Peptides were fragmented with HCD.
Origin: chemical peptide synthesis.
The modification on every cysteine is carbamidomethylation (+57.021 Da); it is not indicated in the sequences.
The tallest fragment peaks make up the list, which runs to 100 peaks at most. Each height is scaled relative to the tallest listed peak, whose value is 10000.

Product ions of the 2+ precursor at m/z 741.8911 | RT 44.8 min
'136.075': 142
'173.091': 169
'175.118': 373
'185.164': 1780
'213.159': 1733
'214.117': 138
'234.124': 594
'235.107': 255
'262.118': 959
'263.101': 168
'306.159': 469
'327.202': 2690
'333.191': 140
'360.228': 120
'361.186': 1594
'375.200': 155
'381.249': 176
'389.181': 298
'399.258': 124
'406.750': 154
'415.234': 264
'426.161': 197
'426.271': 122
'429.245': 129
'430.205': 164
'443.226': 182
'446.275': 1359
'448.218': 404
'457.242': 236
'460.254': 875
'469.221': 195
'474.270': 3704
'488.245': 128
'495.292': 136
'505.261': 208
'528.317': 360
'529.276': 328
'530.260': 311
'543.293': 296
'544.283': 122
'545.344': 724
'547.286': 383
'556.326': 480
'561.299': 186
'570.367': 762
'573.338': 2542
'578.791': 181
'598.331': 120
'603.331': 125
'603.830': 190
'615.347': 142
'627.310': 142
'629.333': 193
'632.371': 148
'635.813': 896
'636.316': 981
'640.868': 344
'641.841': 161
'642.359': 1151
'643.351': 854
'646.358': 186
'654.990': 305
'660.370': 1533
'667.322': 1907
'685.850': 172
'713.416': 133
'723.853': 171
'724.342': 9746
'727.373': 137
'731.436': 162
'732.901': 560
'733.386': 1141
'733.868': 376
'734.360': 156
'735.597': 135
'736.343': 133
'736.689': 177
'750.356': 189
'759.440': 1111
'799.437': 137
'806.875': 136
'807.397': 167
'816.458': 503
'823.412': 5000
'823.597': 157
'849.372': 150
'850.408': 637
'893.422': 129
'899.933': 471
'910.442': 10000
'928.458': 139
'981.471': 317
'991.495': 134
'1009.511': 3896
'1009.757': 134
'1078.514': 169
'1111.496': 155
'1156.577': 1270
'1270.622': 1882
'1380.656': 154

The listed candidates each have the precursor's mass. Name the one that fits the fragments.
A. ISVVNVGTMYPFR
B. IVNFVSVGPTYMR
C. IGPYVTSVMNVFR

B, IVNFVSVGPTYMR.

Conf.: very strong, 99%
Fragment assignments:
- 175.118: y1
- 306.159: y2
- 469.221: y3
- 667.322: y5
- 724.342: y6
- 823.412: y7
- 910.442: y8
- 1009.511: y9
- 505.261: y9++
- 1156.577: y10
- 578.791: y10++
- 1270.622: y11
- 635.813: y11++
- 213.159: b2
- 327.202: b3
- 474.270: b4
- 573.338: b5
- 660.370: b6
- 759.440: b7
- 816.458: b8
- 893.422: y8-NH3
- 991.495: y9-H2O
- 457.242: b4-NH3
- 642.359: b6-H2O
- 799.437: b8-NH3
- 185.164: a2
- 446.275: a4
- 545.344: a5
- 632.371: a6
- 214.117: internal-VN
- 234.124: internal-NF-CO
- 262.118: internal-NF
- 361.186: internal-VNF
- 448.218: internal-NFVS
- 460.254: internal-VNFV
- 136.075: imm(Y)
- 636.316: y11++ isotope